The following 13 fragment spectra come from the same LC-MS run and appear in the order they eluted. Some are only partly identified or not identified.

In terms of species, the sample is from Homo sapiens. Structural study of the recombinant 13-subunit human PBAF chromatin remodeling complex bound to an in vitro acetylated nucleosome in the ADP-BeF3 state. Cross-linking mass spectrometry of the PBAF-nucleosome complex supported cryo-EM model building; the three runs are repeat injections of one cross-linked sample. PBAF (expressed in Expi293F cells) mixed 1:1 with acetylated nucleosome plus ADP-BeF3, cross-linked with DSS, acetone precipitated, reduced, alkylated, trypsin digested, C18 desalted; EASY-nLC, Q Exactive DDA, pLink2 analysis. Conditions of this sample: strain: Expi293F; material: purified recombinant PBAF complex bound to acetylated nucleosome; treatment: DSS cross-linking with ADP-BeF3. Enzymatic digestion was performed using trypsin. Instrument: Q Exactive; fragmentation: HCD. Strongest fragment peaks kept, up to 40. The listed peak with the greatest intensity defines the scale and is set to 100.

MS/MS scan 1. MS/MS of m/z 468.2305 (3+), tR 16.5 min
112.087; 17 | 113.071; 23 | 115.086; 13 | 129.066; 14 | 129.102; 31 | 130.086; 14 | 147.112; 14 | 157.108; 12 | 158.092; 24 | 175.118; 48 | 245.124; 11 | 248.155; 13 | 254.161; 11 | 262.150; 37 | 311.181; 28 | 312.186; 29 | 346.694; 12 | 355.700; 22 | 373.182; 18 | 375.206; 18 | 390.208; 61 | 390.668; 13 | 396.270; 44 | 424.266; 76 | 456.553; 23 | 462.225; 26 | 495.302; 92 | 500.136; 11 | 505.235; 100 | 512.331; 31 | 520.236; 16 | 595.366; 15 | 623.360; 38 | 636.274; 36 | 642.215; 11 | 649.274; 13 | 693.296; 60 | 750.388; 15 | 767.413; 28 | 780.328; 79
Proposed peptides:
  RPGLAQSGMDQSR | near certain
Molecular formula: C55H95N21O20S
Species: Homo sapiens
Neutral mass: 1401.670 Da
Annotated peaks: 505.235 = y4 | 495.302 = b5 | 780.328 = y7 | 424.266 = b4 | 390.208 = y3 | 693.296 = y6 | 175.118 = y1 | 396.270 = a4 | 623.360 = b6 | 262.150 = y2 | 636.274 = y5 | 312.186 = b6²⁺ | 311.181 = b3 | 767.413 = b8 | 462.225 = parent-H2O³⁺ | 158.092 = y1-NH3 | 355.700 = b7²⁺ | 375.206 = b8-H2O²⁺ | 373.182 = y3-NH3 | 112.087 = imm R-NH3 | 595.366 = a6 | 750.388 = b8-NH3 | 390.668 = y7²⁺ | 248.155 = b5²⁺ | 346.694 = b7-H2O²⁺ | 157.108 = y1-H2O | 245.124 = y2-NH3 | 254.161 = b2

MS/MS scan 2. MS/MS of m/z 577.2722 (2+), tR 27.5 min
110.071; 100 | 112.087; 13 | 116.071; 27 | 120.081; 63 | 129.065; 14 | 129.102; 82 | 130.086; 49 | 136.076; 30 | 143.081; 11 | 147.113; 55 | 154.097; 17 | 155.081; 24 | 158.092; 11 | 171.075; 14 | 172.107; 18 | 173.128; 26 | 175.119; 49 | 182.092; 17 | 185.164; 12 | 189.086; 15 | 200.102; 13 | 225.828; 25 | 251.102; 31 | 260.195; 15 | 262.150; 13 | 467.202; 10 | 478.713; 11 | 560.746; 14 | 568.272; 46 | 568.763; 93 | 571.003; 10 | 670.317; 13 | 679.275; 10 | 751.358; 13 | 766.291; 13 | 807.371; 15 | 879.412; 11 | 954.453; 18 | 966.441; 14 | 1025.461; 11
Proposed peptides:
  QAFHMEQLK with a sodium ion in place of a proton (+21.982 Da); the site is not settled | very likely
Species: Homo sapiens
Neutral mass: 1152.530 Da
Annotated peaks: 110.071 = imm H | 568.763 = parent-NH3²⁺ | 129.102 = y1-H2O | 120.081 = imm F | 147.113 = y1 | 130.086 = y1-NH3 | 568.272 = parent-H2O²⁺ | 954.453 = y7 | 172.107 = a2 | 182.092 = b2-H2O | 807.371 = y6 | 260.195 = y2 | 670.317 = y5 | 200.102 = b2 | 766.291 = b6 | 467.202 = b4-NH3

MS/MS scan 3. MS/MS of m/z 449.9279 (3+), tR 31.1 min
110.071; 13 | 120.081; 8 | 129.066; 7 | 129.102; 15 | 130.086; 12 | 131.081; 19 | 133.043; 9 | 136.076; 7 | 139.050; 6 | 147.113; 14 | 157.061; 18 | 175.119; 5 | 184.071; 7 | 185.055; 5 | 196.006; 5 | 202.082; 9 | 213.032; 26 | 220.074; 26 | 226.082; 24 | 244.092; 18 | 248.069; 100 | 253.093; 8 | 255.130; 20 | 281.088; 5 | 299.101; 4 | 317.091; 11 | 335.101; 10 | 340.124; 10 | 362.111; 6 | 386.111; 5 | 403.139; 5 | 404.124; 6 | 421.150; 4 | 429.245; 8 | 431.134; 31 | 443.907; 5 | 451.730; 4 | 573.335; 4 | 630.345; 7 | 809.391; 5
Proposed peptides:
  LQTHVIQVPQGK | toss-up
Neutral mass: 1346.762 Da
Annotated peaks: 129.102 = y1-H2O | 147.113 = y1 | 110.071 = imm H | 130.086 = y1-NH3 | 429.245 = y4

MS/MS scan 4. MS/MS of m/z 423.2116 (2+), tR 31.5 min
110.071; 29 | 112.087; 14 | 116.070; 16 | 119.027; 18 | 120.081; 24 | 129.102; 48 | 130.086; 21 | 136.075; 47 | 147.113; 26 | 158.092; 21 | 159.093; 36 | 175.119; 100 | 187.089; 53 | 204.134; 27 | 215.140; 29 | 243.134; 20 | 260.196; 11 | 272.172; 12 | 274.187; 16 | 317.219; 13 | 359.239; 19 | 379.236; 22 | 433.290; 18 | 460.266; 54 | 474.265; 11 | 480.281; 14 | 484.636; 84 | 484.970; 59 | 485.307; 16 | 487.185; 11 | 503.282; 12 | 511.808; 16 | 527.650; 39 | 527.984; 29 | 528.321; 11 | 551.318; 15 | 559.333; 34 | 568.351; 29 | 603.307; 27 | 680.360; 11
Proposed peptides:
  M[+15.9949]IE[-18.0106]DAIR | toss-up
Neutral mass: 844.409 Da
Annotated peaks: 175.119 = y1 | 158.092 = y1-NH3 | 359.239 = y3 | 112.087 = imm R-NH3 | 474.265 = y4 | 680.360 = y6-H2O | 487.185 = b4

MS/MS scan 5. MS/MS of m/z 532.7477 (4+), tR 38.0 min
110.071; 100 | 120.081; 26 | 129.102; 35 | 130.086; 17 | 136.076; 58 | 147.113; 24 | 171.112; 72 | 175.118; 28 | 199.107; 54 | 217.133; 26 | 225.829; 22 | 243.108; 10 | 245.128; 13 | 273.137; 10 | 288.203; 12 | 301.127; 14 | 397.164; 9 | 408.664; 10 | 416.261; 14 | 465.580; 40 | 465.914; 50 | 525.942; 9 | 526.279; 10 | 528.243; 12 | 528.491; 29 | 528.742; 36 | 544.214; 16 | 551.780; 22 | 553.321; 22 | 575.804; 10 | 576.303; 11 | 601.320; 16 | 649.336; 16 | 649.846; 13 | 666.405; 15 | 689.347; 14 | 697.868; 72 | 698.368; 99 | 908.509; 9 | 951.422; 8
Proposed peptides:
  HYNEEGS[-18.0106]QVYNDAHILEK | long shot
  HYNEE[-18.0106]GSQVYNDAHILEK | long shot
Neutral mass: 2126.962 Da
Annotated peaks (best match): 110.071 = imm H | 136.076 = imm Y | 528.742 = parent-NH3⁴⁺ isotope | 129.102 = y1-H2O | 528.491 = parent-NH3⁴⁺ | 147.113 = y1 | 551.780 = y9²⁺ | 130.086 = y1-NH3 | 544.214 = b4 | 301.127 = b2 | 528.243 = parent-H2O⁴⁺ | 273.137 = a2 | 397.164 = b3-H2O

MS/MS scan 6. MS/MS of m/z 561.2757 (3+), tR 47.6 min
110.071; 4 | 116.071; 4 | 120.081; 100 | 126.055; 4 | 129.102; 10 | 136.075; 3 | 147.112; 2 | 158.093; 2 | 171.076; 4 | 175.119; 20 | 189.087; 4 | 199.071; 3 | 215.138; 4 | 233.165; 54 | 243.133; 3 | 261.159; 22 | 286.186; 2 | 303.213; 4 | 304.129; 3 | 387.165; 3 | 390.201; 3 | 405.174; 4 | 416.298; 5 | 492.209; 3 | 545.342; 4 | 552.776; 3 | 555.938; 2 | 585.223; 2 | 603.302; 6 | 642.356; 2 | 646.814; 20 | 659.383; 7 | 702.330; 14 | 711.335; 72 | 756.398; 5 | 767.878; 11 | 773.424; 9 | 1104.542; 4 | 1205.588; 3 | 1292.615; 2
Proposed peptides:
  FLESTD[-18.0106]SFNNELKR | toss-up
  FLESTDS[-18.0106]FNNELKR | toss-up
Species: Homo sapiens
Neutral mass: 1680.805 Da
Annotated peaks (best match): 120.081 = imm F | 711.335 = y12²⁺ | 233.165 = a2 | 261.159 = b2 | 646.814 = y11²⁺ | 175.119 = y1 | 702.330 = y12-H2O²⁺ | 767.878 = y13²⁺ | 773.424 = y6 | 659.383 = y5 | 603.302 = y10²⁺ | 416.298 = y3 | 756.398 = y6-NH3 | 303.213 = y2 | 1104.542 = y9 | 189.087 = internal-ST | 215.138 = internal-LE-CO | 171.076 = internal-TD[-18.0106]-CO | 545.342 = y4 | 199.071 = internal-TD[-18.0106] | 390.201 = b3 | 552.776 = y9²⁺ | 1205.588 = y10 | 243.133 = internal-LE | 642.356 = y5-NH3 | 1292.615 = y11 | 158.093 = y1-NH3 | 286.186 = y2-NH3

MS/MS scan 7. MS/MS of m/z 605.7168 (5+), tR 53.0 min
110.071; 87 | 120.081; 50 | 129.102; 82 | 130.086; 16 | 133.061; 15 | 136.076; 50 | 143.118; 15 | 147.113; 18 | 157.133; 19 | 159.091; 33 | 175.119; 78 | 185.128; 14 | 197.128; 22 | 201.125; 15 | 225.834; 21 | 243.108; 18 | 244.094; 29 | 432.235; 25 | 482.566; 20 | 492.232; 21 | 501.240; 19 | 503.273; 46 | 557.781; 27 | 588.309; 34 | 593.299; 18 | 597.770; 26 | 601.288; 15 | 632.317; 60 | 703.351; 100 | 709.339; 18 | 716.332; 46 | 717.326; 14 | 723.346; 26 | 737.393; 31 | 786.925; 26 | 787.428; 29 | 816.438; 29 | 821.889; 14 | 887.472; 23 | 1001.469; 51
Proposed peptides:
  QNPGVKNEHRPASALVNPLARGDSPENR isolated at M+1 | toss-up
Neutral mass: 3023.548 Da (M+1 peak)
Annotated peaks: 110.071 = imm H | 175.119 = y1 | 1001.469 = y9 | 557.781 = y10²⁺ | 492.232 = y9-H2O²⁺ | 501.240 = y9²⁺ | 243.108 = b2

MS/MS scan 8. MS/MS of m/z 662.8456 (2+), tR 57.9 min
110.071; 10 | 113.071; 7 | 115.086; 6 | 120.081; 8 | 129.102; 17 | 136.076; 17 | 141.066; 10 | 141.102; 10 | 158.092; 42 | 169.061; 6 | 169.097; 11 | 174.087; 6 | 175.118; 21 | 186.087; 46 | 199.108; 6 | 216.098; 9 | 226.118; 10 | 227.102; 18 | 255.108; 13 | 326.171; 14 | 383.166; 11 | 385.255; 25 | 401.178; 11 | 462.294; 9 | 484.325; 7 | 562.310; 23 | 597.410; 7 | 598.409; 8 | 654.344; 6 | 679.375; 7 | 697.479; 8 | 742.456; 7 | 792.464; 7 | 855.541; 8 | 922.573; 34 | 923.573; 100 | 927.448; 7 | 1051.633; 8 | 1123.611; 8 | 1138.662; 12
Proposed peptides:
  NSPAYLAYINAK | likely
Neutral mass: 1323.677 Da
Annotated peaks: 562.310 = y10²⁺ | 129.102 = y1-H2O | 136.076 = imm Y | 1123.611 = y10 | 679.375 = y6 | 792.464 = y7 | 174.087 = a2 | 654.344 = parent-NH3²⁺

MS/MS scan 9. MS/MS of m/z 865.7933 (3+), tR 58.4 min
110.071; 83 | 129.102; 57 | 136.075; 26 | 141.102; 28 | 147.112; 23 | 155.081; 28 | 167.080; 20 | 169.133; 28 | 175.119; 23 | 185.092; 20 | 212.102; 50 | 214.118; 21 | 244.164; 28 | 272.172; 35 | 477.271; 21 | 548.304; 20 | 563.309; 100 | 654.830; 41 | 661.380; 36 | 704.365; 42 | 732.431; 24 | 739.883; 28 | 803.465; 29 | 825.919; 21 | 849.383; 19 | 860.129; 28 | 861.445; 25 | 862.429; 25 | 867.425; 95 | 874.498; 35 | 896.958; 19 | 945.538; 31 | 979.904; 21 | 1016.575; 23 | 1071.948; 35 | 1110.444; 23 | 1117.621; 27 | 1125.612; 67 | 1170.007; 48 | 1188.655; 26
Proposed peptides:
  KK[+57.0215]VEHEISEGNVATAAAAALASAATK | long shot
  KKVEH[+57.0215]EISEGNVATAAAAALASAATK | long shot
  KKVEHE[+57.0215]ISEGNVATAAAAALASAATK | long shot
  KKVE[+57.0215]HEISEGNVATAAAAALASAATK | long shot
Neutral mass: 2594.358 Da
Annotated peaks (best match): 110.071 = imm H | 129.102 = y1-H2O | 704.365 = b12²⁺ | 654.830 = b11²⁺ | 661.380 = y7 | 874.498 = y10 | 945.538 = y11 | 803.465 = y9 | 860.129 = parent-NH3³⁺ | 739.883 = b13²⁺ | 1117.621 = y13 | 1188.655 = y14 | 861.445 = b16²⁺ | 732.431 = y8 | 1016.575 = y12 | 147.112 = y1 | 477.271 = y5 | 825.919 = b15²⁺ | 214.118 = internal-NV | 548.304 = y6 | 896.958 = b17²⁺

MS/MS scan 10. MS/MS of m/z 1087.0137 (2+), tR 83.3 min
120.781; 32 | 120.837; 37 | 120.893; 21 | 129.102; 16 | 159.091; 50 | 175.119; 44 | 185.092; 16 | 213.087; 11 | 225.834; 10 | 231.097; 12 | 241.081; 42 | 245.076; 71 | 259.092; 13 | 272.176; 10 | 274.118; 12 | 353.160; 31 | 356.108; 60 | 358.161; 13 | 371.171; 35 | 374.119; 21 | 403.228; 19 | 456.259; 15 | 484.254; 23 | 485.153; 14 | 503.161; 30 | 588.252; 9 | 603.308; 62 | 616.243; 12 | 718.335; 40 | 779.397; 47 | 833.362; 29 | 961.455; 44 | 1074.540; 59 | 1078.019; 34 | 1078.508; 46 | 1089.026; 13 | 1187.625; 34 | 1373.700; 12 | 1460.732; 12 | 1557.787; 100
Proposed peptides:
  EEDELPSWIIKDDAEVER | near certain
Molecular formula: C94H145N23O36
Neutral mass: 2172.013 Da
Annotated peaks: 1557.787 = y13 | 245.076 = internal-ED | 603.308 = y5 | 356.108 = b3-H2O | 1074.540 = y9 | 159.091 = imm W | 779.397 = y13²⁺ | 1078.508 = parent-NH3²⁺ | 175.119 = y1 | 961.455 = y8 | 241.081 = b2-H2O | 718.335 = y6 | 371.171 = internal-PSW | 1187.625 = y10 | 1078.019 = parent-H2O²⁺ | 353.160 = internal-PSW-H2O | 503.161 = b4 | 833.362 = y7 | 484.254 = internal-LPSW | 374.119 = b3 | 403.228 = y3 | 185.092 = internal-PS | 485.153 = b4-H2O | 358.161 = internal-DEL | 259.092 = b2 | 1460.732 = y12 | 231.097 = a2 | 616.243 = b5 | 274.118 = internal-SW | 1373.700 = y11 | 588.252 = a5

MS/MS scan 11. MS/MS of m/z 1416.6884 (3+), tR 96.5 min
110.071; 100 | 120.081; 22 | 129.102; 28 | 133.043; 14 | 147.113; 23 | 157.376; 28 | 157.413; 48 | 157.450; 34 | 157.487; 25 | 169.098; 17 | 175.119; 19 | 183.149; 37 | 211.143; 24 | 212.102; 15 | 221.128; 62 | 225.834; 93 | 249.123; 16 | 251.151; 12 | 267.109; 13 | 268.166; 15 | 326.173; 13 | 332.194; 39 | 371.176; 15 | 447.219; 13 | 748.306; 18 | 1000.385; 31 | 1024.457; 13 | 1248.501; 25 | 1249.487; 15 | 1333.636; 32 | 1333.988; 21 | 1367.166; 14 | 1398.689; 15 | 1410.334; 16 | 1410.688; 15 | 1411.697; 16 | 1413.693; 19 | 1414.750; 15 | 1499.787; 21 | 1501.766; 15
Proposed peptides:
  TFPLC[+57.0215]FDDHDPAVIHENASQPEVLVPIRLDMEIDGQK isolated at M+2 | toss-up
Neutral mass: 4247.043 Da (M+2 peak)
Annotated peaks: 110.071 = imm H | 221.128 = a2 | 332.194 = y3 | 129.102 = y1-H2O | 1248.501 = b10 | 147.113 = y1 | 120.081 = imm F | 1499.787 = y27²⁺ | 249.123 = b2 | 371.176 = internal-PLC[+57.0215] | 268.166 = internal-PAV | 1414.750 = y12 | 133.043 = imm C(cam) | 447.219 = y4 | 326.173 = internal-PEV

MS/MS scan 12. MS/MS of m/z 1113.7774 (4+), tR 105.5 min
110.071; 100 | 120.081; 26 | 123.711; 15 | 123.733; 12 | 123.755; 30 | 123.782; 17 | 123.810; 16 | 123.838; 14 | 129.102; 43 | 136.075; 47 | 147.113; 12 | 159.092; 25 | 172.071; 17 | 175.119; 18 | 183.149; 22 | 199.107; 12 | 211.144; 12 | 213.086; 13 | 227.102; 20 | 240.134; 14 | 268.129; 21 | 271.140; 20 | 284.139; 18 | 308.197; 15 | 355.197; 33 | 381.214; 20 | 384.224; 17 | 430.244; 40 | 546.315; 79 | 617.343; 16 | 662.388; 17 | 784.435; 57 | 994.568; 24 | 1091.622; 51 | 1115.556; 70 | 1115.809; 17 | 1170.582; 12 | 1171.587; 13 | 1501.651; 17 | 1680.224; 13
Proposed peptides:
  [+43.0058]-QVLVHWGFYPDSYDTWVHSNDVDAEIEDPPIPEKPWK | toss-up
Neutral mass: 4451.080 Da
Annotated peaks: 110.071 = imm H | 546.315 = y9²⁺ | 784.435 = y6 | 1091.622 = y9 | 136.075 = imm Y | 129.102 = y1-H2O | 430.244 = y3 | 355.197 = internal-PEK | 120.081 = imm F | 159.092 = imm W | 994.568 = y8 | 183.149 = internal-PI-CO | 227.102 = internal-PE | 271.140 = b2 | 284.139 = internal-PW | 384.224 = b3 | 662.388 = internal-PPIPEK | 172.071 = b1 | 308.197 = internal-PPI | 213.086 = internal-PD | 211.144 = internal-PI | 147.113 = y1 | 199.107 = internal-PE-CO

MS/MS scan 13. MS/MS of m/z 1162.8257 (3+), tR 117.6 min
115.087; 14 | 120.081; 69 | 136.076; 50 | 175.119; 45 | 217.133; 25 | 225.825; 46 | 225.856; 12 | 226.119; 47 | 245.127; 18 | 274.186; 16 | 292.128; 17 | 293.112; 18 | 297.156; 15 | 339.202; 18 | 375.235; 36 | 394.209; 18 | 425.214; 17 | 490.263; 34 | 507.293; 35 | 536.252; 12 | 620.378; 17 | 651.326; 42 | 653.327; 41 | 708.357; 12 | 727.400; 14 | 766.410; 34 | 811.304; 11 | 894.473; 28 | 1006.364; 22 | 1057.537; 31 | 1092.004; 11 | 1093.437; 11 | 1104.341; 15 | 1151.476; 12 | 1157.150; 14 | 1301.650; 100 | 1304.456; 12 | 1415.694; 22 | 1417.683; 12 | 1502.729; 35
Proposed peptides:
  YEEGES[+79.9663]EAESITSFMDVSNPFYQLYDTVR | very likely
Molecular formula: C150H217N34O58PS
Species: Homo sapiens
Neutral mass: 3485.455 Da
Annotated peaks: 1301.650 = y10 | 120.081 = imm F | 136.076 = imm Y | 175.119 = y1 | 651.326 = y10²⁺ | 653.327 = y5 | 375.235 = y3 | 1502.729 = y12 | 490.263 = y4 | 766.410 = y6 | 1057.537 = y8 | 894.473 = y7 | 217.133 = internal-PF-CO | 1006.364 = b9-H3PO4 | 1415.694 = y11 | 245.127 = internal-PF | 293.112 = b2 | 292.128 = internal-YQ | 274.186 = y2 | 1104.341 = b9 | 1157.150 = parent-NH3³⁺ | 536.252 = internal-PFYQ | 708.357 = y11²⁺ | 1304.456 = b11 | 1092.004 = y18²⁺